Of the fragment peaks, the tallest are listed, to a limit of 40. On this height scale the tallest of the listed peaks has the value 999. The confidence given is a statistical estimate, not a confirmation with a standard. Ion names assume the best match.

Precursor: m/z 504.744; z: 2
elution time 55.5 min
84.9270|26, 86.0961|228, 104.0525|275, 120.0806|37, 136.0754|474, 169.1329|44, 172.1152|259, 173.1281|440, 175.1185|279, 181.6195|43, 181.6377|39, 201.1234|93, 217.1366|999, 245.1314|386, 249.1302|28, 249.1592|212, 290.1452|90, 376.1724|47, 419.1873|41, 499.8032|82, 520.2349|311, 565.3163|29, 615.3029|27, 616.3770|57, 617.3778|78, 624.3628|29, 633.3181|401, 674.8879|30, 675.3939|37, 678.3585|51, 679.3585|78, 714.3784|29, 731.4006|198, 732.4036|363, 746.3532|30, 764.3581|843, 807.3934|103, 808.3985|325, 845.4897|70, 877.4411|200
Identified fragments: a2 at 217.1366, y6 at 764.3581, y5 at 633.3181, b2 at 245.1314, y4 at 520.2349, y1 at 175.1185, immonium M at 104.0525, immonium L/I at 86.0961, y7 at 877.4411, y2 at 290.1452, b3 at 376.1724, y3 at 419.1873, y6-H2O at 746.3532, y5-H2O at 615.3029
What it could be:
* MLMLTEDR (99%)
Theoretical neutral mass: 1007.4780 Da
Bonds covered: 7 of 7
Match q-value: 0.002
Protein: Magnesium protoporphyrin IX methyltransferase, chloroplastic (CHLM, Q9SW18)
Measured neutral mass: 1007.473 Da
Termini: one end was not made by the enzyme
Order taken from the database: none

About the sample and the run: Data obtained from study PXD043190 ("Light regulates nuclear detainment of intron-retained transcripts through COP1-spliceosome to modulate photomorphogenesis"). The sample was obtained from Arabidopsis thaliana. Experimental condition: genotype: DCS1 overexpression (YFP tag); treatment: immunoprecipitation bait DCS1 (YFP tag). The protein sample was treated with trypsin for digestion. Acquisition: HCD on Orbitrap Fusion.